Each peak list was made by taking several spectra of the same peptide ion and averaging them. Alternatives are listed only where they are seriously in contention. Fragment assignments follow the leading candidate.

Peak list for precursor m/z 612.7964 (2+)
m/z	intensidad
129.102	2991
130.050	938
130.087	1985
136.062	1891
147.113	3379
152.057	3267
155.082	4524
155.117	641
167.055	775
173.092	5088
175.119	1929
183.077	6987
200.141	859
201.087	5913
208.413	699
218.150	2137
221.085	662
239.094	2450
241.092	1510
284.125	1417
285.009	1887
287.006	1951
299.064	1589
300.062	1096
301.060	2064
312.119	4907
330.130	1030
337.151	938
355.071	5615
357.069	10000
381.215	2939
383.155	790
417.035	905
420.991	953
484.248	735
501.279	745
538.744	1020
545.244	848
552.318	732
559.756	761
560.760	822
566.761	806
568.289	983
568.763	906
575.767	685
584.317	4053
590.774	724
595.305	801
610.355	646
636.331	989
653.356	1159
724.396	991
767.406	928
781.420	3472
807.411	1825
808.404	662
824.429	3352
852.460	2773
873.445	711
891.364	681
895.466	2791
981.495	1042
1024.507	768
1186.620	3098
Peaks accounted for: 147.113 y1 +K | 218.150 y2 +A | 381.215 y3 +Y | 552.318 y4 +K[Carbamyl] | 767.406 y6 +NT | 824.429 y7 +G | 895.466 y8 +A | 1024.507 y9 +E | 201.087 b2 +EA | 330.130 b3 +E | 129.102 y1-H2O | 130.087 y1-NH3 | 200.141 y2-H2O | 636.331 y5-NH3 | 183.077 b2-H2O | 312.119 b3-H2O | 383.155 b4-H2O | 173.092 a2
Best hit: EAEAGNTK[Carbamyl]YAK
Posterior probability: 99%
Modified residues: carbamylation on K8 | Formula: C51H81N15O20 | Explained intensity: 38% | From protein: Adenylate kinase (adk, P69441) | Residues: 185-195 | Order not fixed by the main ion series: E1-A2, N6-T7

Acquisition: Source species: Escherichia coli. Ions fragmented via HCD.